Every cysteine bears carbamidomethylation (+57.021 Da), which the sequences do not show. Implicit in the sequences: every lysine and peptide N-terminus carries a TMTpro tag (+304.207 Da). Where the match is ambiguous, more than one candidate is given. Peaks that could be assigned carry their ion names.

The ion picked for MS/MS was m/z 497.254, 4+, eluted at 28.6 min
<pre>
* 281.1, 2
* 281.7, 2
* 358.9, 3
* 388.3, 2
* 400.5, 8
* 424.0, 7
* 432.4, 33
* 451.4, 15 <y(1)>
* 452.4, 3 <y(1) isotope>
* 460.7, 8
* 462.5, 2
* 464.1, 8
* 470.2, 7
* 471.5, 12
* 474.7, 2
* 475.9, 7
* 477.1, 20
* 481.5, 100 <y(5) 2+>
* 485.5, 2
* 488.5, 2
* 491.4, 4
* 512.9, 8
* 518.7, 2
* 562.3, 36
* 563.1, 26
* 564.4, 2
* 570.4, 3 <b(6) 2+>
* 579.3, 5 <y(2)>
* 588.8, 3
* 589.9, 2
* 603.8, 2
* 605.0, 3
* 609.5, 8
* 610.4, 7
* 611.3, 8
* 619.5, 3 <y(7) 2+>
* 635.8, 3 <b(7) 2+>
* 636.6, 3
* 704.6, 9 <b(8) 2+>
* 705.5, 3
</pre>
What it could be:
#1 RQCM[+15.9949]QDMHQK (weak, 60%)
#2 RQCMQDM[+15.9949]HQK (very weak, 35%)
The fragments leave the site open.
Protein match: Phosducin (Pdc, Q9QW08); Protein's organism: Mus musculus; Neutral mass: 1984.987 Da

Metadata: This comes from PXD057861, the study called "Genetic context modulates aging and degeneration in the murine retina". Species of origin: Mus musculus. The sample: material: retina; mixed conditions: nine mouse strains at 4, 12 and 18 months, both sexes, plus pooled carrier channel. Digestion enzyme: trypsin. Spectra were recorded on Orbitrap Eclipse using CID fragmentation. Fragments were measured at unit resolution, so match them within 0.5 m/z.